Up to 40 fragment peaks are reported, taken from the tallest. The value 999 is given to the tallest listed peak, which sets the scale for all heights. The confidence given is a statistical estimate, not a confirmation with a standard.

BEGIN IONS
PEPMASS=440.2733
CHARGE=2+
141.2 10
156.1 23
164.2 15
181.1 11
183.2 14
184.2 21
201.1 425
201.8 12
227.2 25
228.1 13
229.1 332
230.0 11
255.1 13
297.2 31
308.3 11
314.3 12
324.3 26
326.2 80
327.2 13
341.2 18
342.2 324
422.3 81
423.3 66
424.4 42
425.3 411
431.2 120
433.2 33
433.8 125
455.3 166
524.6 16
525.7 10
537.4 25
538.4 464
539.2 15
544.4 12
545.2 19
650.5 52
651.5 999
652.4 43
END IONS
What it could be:
1. DIILPFR(+6.02), probability 98%
Modifications: a heavy SILAC label on R7
Theoretical neutral mass: 878.5321 Da
Mass error: -0.1 ppm
Bonds covered: 3 of 6
Source protein: AP-2 complex subunit mu (AP2M1, Q96CW1)
Location: 282-288
Organism: Homo sapiens
Measured neutral mass: 878.532 Da
Order not fixed by the main ion series: D1-I2, P5-R7
Peak annotations: y5 = 651.5, y4 = 538.4, a2 = 201.1, y3 = 425.3, b2 = 229.1, b3 = 342.2, b4 = 455.3, p-H2O 2+ = 431.2, y5 2+ = 326.2, y5 13C = 652.4, b3-H2O = 324.3

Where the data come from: The biological source of the sample is Homo sapiens. Sample details: strain: Flp-In T-REx 293; material: cells; time: 3 h induction. Digest: trypsin. The instrument used was LTQ Orbitrap Elite. Low-resolution MS/MS; allow 0.5 m/z on fragment masses.